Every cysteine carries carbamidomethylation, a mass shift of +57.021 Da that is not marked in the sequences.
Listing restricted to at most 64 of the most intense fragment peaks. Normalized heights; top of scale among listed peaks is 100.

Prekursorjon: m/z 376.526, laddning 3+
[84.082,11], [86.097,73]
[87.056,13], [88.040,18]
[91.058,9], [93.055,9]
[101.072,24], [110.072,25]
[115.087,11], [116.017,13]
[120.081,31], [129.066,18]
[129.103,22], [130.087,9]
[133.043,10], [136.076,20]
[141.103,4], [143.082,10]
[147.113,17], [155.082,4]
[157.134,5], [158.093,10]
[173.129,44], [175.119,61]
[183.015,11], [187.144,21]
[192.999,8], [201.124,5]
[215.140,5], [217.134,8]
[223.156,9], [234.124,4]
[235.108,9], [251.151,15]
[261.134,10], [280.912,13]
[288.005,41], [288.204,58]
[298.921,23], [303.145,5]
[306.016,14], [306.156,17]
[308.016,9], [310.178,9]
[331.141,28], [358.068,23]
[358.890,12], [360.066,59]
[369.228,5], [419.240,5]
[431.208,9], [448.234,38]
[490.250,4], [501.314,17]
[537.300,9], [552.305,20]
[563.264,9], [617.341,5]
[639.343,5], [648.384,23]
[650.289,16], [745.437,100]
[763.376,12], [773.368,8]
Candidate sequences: {"NLHLSDCLR": "high, 99%"}
Modifications: only the fixed ones
Molecular formula: C46H78N16O15S
Intensity explained: 30%
Bond coverage: 6 of 8
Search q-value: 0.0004
Source protein: asparagine synthase (glutamine-hydrolyzing) (BJF96_g2587, A0A2J8E0F2)
Species: Verticillium dahliae
Peak assignments:
[84.082,11] (none), [86.097,73] (immonium L/I)
[87.056,13] (a1), [88.040,18] (immonium D)
[91.058,9] (none), [93.055,9] (none)
[101.072,24] (none), [110.072,25] (immonium H)
[115.087,11] (none), [116.017,13] (none)
[120.081,31] (none), [129.066,18] (none)
[129.103,22] (none), [130.087,9] (none)
[133.043,10] (immonium C(cam)), [136.076,20] (none)
[141.103,4] (none), [143.082,10] (none)
[147.113,17] (none), [155.082,4] (none)
[157.134,5] (none), [158.093,10] (y1-NH3)
[173.129,44] (none), [175.119,61] (y1)
[183.015,11] (none), [187.144,21] (none)
[192.999,8] (none), [201.124,5] (none)
[215.140,5] (none), [217.134,8] (none)
[223.156,9] (none), [234.124,4] (none)
[235.108,9] (none), [251.151,15] (none)
[261.134,10] (none), [280.912,13] (none)
[288.005,41] (none), [288.204,58] (y2)
[298.921,23] (none), [303.145,5] (none)
[306.016,14] (none), [306.156,17] (none)
[308.016,9] (none), [310.178,9] (none)
[331.141,28] (none), [358.068,23] (none)
[358.890,12] (none), [360.066,59] (none)
[369.228,5] (none), [419.240,5] (none)
[431.208,9] (y3-NH3), [448.234,38] (y3)
[490.250,4] (none), [501.314,17] (none)
[537.300,9] (none), [552.305,20] (none)
[563.264,9] (y4), [617.341,5] (none)
[639.343,5] (none), [648.384,23] (none)
[650.289,16] (y5), [745.437,100] (none)
[763.376,12] (y6), [773.368,8] (none)

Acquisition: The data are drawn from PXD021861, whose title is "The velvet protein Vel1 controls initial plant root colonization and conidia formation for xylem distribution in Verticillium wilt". Material from Verticillium dahliae JR2 was analysed. Mycelium grown 72 h in potato dextrose medium; lysate GFP-Trap pull-down, glycine elution, chloroform-methanol precipitation, RapiGest, trypsin digestion, StageTip cleanup; nanoLC on PepMap C18 50 cm column, Q Exactive HF, HCD, label-free quantification. Sample conditions: strain: JR2; material: mycelium; medium: potato dextrose medium; time: 72 h growth; extract: GFP-Trap affinity pull-down. Peptides were generated by digestion with trypsin. Note that the instrument was Q Exactive HF. Processing: isotope clusters collapsed and converted to charge 1; other peaks left as measured.